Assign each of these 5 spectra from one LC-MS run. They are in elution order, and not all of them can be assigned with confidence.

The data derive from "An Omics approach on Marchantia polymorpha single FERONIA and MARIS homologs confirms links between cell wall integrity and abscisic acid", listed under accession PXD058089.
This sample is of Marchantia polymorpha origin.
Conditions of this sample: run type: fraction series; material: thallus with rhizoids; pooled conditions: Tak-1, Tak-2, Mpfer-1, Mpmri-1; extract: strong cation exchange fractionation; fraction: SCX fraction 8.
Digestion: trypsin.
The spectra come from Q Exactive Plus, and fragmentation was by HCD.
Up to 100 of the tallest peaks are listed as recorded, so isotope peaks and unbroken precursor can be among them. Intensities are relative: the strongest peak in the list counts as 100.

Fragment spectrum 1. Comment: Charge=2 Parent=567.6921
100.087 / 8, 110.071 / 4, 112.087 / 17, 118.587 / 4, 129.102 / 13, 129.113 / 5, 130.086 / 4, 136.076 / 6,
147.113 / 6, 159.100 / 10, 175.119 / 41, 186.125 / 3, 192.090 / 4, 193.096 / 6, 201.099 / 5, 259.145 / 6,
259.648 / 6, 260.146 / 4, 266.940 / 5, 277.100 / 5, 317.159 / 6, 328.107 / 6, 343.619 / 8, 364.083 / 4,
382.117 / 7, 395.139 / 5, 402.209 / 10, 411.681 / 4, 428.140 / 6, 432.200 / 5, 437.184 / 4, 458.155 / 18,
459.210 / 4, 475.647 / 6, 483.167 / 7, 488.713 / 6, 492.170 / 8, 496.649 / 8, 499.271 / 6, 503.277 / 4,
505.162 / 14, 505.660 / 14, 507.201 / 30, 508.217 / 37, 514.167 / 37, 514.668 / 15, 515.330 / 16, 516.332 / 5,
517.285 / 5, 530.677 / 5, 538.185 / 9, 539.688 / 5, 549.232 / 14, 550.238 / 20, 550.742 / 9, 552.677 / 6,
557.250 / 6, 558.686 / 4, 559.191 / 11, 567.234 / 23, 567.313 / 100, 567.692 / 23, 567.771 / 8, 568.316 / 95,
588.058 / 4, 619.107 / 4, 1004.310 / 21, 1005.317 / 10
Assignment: not identified

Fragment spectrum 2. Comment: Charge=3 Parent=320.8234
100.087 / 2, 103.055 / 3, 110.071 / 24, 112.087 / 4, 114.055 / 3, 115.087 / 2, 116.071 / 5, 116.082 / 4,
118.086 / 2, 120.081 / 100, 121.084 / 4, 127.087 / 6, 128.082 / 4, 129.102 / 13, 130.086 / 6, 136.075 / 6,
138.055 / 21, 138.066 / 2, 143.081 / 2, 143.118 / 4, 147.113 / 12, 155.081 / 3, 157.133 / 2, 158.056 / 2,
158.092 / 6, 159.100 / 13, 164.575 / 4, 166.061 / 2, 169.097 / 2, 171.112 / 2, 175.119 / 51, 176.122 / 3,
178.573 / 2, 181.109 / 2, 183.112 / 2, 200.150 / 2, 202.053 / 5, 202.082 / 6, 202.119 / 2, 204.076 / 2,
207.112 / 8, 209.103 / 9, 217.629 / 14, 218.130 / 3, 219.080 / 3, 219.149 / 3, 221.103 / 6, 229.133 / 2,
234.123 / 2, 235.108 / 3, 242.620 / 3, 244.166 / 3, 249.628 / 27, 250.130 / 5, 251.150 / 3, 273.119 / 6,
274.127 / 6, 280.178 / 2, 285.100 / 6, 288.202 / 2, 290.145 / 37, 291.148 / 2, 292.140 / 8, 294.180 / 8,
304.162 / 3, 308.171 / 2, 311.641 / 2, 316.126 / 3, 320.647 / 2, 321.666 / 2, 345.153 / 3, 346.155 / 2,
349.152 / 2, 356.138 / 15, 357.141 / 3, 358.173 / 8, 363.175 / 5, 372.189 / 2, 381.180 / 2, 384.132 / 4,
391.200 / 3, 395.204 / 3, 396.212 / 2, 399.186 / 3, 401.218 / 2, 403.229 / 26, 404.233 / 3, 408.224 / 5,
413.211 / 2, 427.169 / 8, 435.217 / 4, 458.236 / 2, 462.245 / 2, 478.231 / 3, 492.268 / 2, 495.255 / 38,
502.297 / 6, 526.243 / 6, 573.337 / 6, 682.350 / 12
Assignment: unknown

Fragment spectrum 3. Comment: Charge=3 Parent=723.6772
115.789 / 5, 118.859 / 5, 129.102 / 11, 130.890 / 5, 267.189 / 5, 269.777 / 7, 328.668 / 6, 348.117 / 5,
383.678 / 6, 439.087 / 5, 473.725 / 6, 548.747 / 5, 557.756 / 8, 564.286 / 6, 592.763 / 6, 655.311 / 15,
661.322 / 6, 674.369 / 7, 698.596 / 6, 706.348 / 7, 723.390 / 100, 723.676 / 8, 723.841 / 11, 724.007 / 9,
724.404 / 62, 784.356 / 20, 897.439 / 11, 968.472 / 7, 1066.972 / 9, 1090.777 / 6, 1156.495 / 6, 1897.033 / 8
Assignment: KLANSGQDGGGESALEGGQEHK [60%] or none of these [40%]
Peak identities: 655.311 (y6); 784.356 (y7); 897.439 (y8); 968.472 (y9); 557.756 (b12²⁺); 129.102 (y1-H2O); 383.678 (y7-H2O²⁺); 548.747 (b12-H2O²⁺); 592.763 (b13-NH3²⁺); 723.676 (precursor³⁺); 724.007 (precursor³⁺ M+1)

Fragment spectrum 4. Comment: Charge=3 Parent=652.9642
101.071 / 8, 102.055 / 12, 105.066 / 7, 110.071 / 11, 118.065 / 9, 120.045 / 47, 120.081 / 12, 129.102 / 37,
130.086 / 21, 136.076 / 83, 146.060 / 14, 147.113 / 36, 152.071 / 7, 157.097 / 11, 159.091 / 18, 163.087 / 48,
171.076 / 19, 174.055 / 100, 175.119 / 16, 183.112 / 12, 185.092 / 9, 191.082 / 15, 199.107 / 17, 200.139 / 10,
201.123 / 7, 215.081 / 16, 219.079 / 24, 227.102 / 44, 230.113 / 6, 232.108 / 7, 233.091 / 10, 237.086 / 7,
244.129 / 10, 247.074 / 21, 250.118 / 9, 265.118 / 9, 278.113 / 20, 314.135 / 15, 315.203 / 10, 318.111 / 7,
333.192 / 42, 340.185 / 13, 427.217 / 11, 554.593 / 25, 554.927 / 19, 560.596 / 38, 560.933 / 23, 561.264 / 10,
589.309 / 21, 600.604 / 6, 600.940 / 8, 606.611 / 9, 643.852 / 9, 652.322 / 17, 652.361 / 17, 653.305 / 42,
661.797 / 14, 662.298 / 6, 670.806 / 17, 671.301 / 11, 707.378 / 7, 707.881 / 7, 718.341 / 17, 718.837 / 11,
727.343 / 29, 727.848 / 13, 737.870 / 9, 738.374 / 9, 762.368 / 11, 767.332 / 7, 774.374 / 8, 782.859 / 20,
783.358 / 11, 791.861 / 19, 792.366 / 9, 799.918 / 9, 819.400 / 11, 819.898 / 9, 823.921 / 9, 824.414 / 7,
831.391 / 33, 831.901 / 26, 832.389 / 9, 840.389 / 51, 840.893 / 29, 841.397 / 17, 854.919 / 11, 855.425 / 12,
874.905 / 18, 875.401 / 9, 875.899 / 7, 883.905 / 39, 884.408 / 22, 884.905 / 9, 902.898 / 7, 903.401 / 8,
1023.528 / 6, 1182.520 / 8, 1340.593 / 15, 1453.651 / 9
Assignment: no reliable match

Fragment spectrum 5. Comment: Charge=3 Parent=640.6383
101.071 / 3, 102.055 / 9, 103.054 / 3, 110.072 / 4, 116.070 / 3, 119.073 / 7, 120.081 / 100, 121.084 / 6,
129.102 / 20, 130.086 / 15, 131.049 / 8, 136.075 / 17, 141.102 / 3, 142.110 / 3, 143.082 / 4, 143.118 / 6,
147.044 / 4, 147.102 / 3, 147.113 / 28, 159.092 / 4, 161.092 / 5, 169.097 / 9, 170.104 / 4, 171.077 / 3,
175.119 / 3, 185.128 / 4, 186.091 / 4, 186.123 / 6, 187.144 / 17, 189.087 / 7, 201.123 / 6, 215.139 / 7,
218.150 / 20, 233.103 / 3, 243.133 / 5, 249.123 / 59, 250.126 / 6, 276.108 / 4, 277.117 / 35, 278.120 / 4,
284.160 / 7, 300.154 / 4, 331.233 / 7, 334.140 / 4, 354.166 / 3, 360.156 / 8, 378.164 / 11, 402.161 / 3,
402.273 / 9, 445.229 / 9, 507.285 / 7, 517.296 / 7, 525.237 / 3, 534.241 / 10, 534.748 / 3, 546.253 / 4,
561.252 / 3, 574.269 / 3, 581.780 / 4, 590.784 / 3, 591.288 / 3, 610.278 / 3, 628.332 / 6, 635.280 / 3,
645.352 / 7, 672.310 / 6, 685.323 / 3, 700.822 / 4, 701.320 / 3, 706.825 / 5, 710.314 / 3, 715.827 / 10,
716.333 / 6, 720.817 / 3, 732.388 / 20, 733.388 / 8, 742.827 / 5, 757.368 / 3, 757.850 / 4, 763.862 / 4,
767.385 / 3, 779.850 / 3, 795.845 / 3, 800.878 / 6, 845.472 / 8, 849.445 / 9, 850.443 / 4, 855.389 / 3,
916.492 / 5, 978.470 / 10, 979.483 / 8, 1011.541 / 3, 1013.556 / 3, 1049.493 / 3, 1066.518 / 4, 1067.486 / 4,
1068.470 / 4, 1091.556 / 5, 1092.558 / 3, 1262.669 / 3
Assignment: no confident match